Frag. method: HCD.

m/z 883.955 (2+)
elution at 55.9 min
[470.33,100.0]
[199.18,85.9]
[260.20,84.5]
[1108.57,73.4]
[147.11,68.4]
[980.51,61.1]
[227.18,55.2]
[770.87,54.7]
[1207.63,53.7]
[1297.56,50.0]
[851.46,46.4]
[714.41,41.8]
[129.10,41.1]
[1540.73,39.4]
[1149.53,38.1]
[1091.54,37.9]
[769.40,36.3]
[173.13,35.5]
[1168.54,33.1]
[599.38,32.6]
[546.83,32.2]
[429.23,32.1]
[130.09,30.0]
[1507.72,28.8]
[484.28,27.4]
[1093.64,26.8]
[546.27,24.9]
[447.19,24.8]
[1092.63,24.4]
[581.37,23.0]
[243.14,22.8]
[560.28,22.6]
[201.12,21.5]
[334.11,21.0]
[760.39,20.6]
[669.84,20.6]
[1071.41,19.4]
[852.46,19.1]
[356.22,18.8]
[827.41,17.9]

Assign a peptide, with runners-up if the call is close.
1) LLSDMVQEHDEPILK [99%]

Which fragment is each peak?
y1-H2O 129.10 | y1-NH3 130.09 | y1 147.11 | int. LS-CO 173.13 | a2 199.18 | int. LS 201.12 | b2 227.18 | y2 260.20 | int. SDM 334.11 | b4 429.23 | int. LSDM 447.19 | y4 470.33 | b5 560.28 | y5-H2O 581.37 | y5 599.38 | y11++ 669.84 | y6 714.41 | y13++ 770.87 | y14++ 827.41 | y7 851.46 | y8 980.51 | y9-NH3 1091.54 | y9 1108.57 | b10 1168.54 | y10 1207.63 | b13 1507.72 | y13 1540.73

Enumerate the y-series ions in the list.
y1, y2, y4, y5, y6, y7, y8, y9, y10, y11, y13 and y14.

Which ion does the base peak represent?
Peak m/z 470.33 -> y4: the last 4 residues (PILK), charge 1+.